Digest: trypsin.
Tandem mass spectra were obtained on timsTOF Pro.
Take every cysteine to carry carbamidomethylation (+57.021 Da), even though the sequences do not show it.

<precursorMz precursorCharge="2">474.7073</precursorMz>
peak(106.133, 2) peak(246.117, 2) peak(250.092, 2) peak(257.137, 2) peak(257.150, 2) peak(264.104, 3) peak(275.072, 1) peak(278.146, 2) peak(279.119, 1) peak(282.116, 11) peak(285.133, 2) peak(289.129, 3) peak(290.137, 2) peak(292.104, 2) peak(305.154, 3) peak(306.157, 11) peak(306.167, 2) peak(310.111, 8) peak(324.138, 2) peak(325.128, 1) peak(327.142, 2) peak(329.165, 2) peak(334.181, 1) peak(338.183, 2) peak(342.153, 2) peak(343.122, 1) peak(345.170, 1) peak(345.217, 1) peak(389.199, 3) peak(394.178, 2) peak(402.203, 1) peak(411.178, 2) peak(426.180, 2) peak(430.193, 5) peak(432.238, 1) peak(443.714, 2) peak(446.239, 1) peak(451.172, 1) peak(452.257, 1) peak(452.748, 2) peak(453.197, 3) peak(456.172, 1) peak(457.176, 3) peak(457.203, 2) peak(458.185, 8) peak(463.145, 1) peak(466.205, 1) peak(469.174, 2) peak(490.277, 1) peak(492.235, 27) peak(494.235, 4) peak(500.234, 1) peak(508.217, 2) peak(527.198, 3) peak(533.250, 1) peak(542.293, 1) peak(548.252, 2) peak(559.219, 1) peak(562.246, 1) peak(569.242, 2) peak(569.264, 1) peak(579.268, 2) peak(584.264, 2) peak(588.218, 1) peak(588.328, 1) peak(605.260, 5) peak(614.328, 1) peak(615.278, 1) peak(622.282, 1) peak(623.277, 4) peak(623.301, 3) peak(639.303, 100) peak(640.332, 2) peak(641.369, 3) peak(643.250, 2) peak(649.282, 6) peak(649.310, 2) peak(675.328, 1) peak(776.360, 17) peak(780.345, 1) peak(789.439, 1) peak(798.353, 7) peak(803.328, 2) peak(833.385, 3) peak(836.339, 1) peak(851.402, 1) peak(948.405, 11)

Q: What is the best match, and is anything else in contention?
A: DGHFWMR [98%]

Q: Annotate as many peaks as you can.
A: 306.157: y2, 492.235: y3, 639.303: y4, 776.360: y5, 833.385: y6, 310.111: b3, 457.176: b4, 643.250: b5, 289.129: y2-NH3, 622.282: y4-NH3, 292.104: b3-H2O, 282.116: a3, 948.405: precursor, 257.137: internal HF-CO, 285.133: internal HF, 342.153: internal GHF

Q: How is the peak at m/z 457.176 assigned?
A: Peak m/z 457.176 -> b4: the first 4 residues (DGHF), charge 1+.